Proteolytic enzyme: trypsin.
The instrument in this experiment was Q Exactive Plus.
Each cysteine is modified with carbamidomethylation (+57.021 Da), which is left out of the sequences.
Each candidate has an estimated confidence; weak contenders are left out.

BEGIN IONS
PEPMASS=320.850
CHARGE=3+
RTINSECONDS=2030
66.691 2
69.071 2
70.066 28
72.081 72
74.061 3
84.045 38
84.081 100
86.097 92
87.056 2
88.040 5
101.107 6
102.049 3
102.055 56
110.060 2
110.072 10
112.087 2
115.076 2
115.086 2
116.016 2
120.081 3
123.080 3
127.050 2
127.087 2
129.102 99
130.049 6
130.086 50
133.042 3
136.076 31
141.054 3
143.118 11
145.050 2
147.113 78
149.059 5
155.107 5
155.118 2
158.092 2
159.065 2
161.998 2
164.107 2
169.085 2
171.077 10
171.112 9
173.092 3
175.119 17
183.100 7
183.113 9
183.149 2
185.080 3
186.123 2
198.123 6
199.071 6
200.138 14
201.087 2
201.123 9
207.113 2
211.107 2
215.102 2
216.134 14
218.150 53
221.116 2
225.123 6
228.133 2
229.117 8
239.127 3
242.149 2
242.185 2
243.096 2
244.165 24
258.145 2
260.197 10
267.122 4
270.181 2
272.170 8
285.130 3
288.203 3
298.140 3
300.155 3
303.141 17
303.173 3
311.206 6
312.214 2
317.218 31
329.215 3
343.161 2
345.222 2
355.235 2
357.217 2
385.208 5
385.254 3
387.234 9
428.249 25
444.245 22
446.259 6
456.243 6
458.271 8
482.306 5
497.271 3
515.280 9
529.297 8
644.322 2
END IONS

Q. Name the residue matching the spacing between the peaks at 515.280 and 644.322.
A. Gap 129.042: glutamate (E), residue mass 129.043.

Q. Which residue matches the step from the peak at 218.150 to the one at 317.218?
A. Spacing 99.068 -> valine (V), residue mass 99.068.

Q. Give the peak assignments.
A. y_1 at 147.113, y_1^2 at 74.061, y_2 at 218.150, y_3 at 317.218, y_4 at 446.259, b_2 at 216.134, b_3 at 329.215, b_4 at 444.245, b_5 at 515.280, b_5^2 at 258.145, b_6 at 644.322, y_1-H2O at 129.102, y_1-NH3 at 130.086, y_2-H2O at 200.138, y_2-NH3 at 201.123, y_4-H2O at 428.249, b_2-H2O at 198.123, b_3-H2O at 311.206, b_5-H2O at 497.271, int VA-CO at 143.118, int VA at 171.112, int AE-CO at 173.092, int AE at 201.087, int LD at 229.117, int KL at 242.185, int LDA at 300.155, imm(V) at 72.081, imm(E-H2O) at 84.045, imm(K-NH3) at 84.081, imm(L/I) at 86.097, imm(D) at 88.040, imm(K) at 101.107, imm(E) at 102.055

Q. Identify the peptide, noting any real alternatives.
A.
- SKLDAEVAK | 0.99